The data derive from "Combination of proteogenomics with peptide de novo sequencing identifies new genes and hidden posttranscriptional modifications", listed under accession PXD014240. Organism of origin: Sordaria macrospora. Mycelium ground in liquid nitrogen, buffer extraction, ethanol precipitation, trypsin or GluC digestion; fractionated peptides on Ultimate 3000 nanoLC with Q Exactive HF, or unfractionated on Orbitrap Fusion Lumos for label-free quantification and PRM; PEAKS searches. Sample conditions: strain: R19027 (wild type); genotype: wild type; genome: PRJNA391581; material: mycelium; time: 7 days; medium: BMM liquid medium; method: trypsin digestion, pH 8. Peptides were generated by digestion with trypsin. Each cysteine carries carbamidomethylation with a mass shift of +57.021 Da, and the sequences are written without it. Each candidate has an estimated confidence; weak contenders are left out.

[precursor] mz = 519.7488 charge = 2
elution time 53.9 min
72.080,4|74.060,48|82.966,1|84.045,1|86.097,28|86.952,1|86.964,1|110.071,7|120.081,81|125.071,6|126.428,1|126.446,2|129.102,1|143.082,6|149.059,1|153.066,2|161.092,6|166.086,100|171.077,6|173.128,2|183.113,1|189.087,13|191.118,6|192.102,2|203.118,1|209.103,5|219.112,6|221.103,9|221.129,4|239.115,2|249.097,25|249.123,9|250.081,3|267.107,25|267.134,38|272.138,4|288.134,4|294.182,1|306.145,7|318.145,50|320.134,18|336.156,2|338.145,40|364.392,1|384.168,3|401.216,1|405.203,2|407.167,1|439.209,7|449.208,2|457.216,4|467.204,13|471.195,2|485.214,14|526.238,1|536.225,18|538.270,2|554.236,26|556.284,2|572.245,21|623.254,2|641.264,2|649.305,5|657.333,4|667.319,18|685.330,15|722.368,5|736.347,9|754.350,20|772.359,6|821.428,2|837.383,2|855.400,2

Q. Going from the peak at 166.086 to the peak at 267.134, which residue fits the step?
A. Gap 101.048: threonine (T), residue mass 101.048.

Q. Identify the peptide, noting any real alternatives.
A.
1) EHAFSLSTF	secure, 99%

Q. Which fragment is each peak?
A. 74.060 is imm. T; 84.045 is imm. E-H2O; 86.097 is imm. L/I; 110.071 is imm. H; 120.081 is imm. F; 161.092 is internal ST-CO; 166.086 is y1; 171.077 is internal ST-H2O; 189.087 is internal ST; 191.118 is internal AF-CO; 209.103 is internal HA; 219.112 is internal AF; 239.115 is a2; 249.097 is b2-H2O; 249.123 is y2-H2O; 267.107 is b2; 267.134 is y2; 288.134 is internal AFS-H2O; 306.145 is internal AFS; 320.134 is b3-H2O; 336.156 is y3-H2O; 338.145 is b3; 457.216 is a4; 467.204 is b4-H2O; 485.214 is b4; 554.236 is b5-H2O; 572.245 is b5; 657.333 is a6; 667.319 is b6-H2O; 685.330 is b6; 754.350 is b7-H2O; 772.359 is b7; 855.400 is b8-H2O